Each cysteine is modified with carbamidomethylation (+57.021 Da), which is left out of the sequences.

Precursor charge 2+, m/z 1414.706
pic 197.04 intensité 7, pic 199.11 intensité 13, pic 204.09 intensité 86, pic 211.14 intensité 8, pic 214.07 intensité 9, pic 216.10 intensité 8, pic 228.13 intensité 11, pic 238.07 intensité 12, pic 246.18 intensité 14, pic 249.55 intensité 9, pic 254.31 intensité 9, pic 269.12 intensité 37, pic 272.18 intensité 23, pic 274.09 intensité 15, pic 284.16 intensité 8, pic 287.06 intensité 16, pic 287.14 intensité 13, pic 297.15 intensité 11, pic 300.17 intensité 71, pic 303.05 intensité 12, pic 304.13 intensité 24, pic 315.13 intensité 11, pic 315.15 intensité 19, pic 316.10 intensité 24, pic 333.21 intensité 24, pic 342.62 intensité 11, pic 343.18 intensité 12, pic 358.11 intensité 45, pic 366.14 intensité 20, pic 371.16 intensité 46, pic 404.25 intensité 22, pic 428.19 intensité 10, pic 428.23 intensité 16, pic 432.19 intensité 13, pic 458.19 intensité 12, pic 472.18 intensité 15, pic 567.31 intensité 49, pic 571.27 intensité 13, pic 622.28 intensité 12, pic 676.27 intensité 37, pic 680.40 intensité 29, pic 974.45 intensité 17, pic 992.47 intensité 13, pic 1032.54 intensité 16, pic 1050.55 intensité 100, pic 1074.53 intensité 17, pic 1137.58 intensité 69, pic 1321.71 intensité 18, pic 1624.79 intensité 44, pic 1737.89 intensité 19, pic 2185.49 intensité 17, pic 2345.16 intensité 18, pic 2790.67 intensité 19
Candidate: LWQGTYGWVIGDMALSPTGDIYASVK (0.99)
Modified residues: none
Explained intensity: 56%
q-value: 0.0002
Observed mass: 2827.397 Da
Stretches of unproven order: L1-W2, G4-W8, G11-M13, A14-L15, P17-D20, V25-K26
Peak assignments: y10 = 1050.55, b2 = 300.17, y11 = 1137.58, y5 = 567.31, internal PTGD = 371.16, y16 = 1624.79, internal QGT-H2O = 269.12, y6 = 680.40, y3 = 333.21, a2 = 272.18, y4 = 404.25, internal WQ = 315.15, y17 = 1737.89, y13 = 1321.71, b8-H2O = 974.45, y10-H2O = 1032.54, b3 = 428.23, y2 = 246.18, b8 = 992.47, internal QGT = 287.14, internal PT = 199.11, internal GWV = 343.18

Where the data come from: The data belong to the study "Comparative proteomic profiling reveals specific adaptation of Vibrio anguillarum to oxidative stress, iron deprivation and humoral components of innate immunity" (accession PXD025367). Origin (species): Vibrio anguillarum. The study examines how the fish pathogen Vibrio anguillarum adapts its proteome to conditions mimicking vibriosis: growth phase, oxidative stress, iron limitation and exposure to salmon serum (complement). Cell pellets and secretomes were profiled by label-free proteomics. Protease for the digest: trypsin. Instrument used: Q Exactive. Fragmentation used: HCD.